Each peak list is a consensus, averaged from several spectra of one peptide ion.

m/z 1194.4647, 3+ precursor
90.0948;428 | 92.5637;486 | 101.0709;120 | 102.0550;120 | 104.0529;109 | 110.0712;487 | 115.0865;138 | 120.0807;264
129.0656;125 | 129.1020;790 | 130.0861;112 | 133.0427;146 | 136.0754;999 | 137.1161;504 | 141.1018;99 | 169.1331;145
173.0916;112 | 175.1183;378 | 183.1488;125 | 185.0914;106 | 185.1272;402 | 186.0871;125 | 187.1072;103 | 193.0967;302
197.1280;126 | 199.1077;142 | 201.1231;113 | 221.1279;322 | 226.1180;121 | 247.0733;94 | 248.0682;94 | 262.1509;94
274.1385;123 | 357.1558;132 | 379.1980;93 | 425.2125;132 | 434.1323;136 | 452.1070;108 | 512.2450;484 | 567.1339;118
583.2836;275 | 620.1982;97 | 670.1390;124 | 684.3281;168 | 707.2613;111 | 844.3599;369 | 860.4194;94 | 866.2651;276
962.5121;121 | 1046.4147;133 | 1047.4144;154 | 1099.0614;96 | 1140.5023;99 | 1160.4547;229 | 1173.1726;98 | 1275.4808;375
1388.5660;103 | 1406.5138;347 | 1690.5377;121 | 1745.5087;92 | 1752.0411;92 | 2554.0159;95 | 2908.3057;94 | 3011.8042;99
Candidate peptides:
  TMSKCSADETPVCCCMDVGTIMDNSDC[Carbamidomethyl]TASYSR 0.90
Modifications: carbamidomethylation on C27; Order taken from the database: T1-I21, S25-D26
Explained peaks: [(102.0550, "imm E"), (104.0529, "imm M"), (133.0427, "imm C(cam)"), (136.0754, "imm Y"), (175.1183, "y1"), (262.1509, "y2"), (425.2125, "y3"), (512.2450, "y4"), (583.2836, "y5"), (684.3281, "y6"), (844.3599, "y7"), (1046.4147, "y9"), (1047.4144, "y9+i"), (1160.4547, "y10"), (1275.4808, "y11"), (1406.5138, "y12")]

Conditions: This one is from Escherichia coli. Dissociation method: HCD.